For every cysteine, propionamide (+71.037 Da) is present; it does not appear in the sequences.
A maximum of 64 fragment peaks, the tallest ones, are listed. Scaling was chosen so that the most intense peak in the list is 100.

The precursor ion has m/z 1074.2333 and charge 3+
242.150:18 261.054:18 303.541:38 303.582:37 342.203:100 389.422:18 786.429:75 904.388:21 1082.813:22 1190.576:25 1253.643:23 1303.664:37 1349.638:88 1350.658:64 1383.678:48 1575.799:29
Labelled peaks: nothing assigned
Best candidate: unassigned
Measured neutral mass: 3219.678 Da

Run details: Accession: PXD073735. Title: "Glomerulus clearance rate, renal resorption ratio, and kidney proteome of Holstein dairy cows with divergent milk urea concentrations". Sample species: Bos taurus. Recorded for this sample: strain: German Holstein; material: kidney cortex and medulla; medium: total mixed ration, 15% crude protein. Cleavage enzyme: trypsin. Spectra were acquired on Q Exactive HF.